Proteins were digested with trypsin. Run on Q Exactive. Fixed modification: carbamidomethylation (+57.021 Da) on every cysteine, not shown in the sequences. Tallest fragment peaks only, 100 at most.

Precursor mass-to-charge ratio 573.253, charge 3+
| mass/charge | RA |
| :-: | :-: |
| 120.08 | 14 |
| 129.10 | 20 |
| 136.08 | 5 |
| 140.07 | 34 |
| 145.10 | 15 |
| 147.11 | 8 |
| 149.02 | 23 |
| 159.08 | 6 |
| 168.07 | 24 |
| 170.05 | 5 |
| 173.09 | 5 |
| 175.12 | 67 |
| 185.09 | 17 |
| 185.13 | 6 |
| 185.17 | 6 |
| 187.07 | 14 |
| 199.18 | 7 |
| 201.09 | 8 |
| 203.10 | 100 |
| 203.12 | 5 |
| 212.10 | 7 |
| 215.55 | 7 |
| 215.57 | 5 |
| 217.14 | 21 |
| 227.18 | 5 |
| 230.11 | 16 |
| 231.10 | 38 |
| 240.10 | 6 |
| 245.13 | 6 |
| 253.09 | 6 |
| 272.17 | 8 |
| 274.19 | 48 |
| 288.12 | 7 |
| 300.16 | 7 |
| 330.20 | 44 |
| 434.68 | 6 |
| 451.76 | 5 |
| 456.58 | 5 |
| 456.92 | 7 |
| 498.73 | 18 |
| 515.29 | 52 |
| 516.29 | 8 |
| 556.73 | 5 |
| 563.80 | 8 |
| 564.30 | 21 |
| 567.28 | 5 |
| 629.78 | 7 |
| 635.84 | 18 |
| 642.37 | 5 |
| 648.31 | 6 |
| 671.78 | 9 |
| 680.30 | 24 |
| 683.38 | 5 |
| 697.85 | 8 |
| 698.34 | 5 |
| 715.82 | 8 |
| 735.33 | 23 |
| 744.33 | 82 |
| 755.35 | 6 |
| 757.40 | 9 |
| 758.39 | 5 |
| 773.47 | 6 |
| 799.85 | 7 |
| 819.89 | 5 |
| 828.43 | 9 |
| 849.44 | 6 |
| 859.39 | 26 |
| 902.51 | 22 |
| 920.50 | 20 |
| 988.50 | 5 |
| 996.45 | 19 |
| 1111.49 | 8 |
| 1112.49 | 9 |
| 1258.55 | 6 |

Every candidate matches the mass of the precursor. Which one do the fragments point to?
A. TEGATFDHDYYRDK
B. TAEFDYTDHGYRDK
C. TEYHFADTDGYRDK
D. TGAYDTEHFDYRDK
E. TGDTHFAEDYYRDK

A = TEGATFDHDYYRDK.

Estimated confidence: 99%
Peaks accounted for:
- 120.08: Imm-F
- 129.10: y1-H2O
- 136.08: Imm-Y
- 147.11: y1
- 203.10: a2
- 212.10: internal GAT-H2O
- 230.11: internal GAT
- 231.10: b2
- 288.12: b3
- 498.73: y7++
- 629.78: y9++
- 671.78: y10-NH3++
- 680.30: y10++
- 715.82: y11++
- 735.33: y12-H2O++
- 744.33: y12++
- 799.85: y13-H2O++
- 859.39: y6
- 996.45: y7
- 1111.49: y8
- 1112.49: y8 iso1
- 1258.55: y9